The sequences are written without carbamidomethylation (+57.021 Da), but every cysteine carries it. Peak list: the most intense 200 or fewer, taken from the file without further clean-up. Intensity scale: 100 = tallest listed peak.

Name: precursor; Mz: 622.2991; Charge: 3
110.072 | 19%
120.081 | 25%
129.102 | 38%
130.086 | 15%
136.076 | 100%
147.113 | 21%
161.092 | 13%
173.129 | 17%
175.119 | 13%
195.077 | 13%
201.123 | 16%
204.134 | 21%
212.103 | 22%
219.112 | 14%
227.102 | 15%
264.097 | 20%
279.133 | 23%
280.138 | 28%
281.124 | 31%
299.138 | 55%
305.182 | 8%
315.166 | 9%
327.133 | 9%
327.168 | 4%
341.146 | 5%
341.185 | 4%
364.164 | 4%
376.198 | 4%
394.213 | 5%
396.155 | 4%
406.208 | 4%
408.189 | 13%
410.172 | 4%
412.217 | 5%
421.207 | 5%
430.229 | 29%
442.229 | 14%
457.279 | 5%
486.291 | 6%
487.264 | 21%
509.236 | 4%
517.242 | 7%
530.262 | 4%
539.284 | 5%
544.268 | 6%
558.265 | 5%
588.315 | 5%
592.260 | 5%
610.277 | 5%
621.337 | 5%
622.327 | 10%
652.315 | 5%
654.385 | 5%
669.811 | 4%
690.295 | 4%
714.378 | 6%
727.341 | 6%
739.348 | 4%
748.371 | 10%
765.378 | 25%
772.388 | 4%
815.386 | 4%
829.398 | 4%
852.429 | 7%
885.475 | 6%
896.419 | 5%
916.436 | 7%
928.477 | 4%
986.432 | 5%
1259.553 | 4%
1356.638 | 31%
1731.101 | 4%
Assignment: NPSLPPPEHMPEAYSAK (prob. 0.99)
Elemental formula: C83H125N21O26S
From protein: Dihydropyrimidine dehydrogenase [NADP(+)] (Dpyd, Q8CHR6)
Residues: 173-189
Taxon: Mus musculus
Ion assignments:
Y immonium: 136.08
b3: 299.14
y1-H2O: 129.10
b3-H2O: 281.12
y12: 1356.64
y7: 765.38
b2: 212.10
y1: 147.11
H immonium: 110.07
y2-NH3: 201.12
y1-NH3: 130.09
int. PE: 227.10
b2-NH3: 195.08
y3: 305.18
y9(2+): 517.24
y13(2+): 727.34
b4-H2O: 394.21
b4: 412.22
y8: 896.42
int. PPPE: 421.21
y5: 539.28
int. PPPEH: 558.27
b6-H2O: 588.32
b8-NH3: 815.39
int. PEH: 364.16
y12-H2O(2+): 669.81

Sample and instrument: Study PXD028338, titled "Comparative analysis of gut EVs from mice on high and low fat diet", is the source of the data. The sample derives from Mus musculus. Experimental condition: material: small intestine-derived extracellular vesicles; treatment: high-fat diet; extract: ultracentrifugation and sucrose cushion EV pellet. Proteolytic enzyme: trypsin. Run on Q Exactive HF.